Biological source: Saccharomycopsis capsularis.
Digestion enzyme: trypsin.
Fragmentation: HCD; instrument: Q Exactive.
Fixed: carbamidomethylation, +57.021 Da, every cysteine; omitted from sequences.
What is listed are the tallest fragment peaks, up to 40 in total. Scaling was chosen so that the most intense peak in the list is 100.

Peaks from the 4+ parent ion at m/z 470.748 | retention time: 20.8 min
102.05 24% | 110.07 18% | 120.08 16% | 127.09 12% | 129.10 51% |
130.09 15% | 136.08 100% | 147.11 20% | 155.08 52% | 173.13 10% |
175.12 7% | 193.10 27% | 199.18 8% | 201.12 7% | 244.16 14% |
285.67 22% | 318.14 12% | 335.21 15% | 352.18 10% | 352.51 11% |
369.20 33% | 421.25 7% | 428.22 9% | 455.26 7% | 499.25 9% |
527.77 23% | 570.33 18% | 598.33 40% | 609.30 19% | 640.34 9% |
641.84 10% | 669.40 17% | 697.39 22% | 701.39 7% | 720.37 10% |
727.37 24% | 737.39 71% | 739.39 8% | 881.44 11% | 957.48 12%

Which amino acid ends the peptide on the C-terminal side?
Lysine, i.e. K.

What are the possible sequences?
VGDRVAVEPGYPSRYSK, very high, 99%

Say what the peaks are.
* 102.05 = immonium E
* 127.09 = internal PG-28
* 129.10 = a2
* 130.09 = y1-17
* 136.08 = immonium Y
* 147.11 = y1
* 155.08 = internal PG
* 318.14 = internal PGY
* 352.18 = y9(3+)
* 352.51 = y9(3+) isotope
* 369.20 = y6(2+)
* 428.22 = b4
* 527.77 = y9(2+)
* 570.33 = a6
* 598.33 = b6
* 640.34 = y5
* 669.40 = a7
* 697.39 = b7
* 720.37 = y6-17
* 737.39 = y6
* 957.48 = y8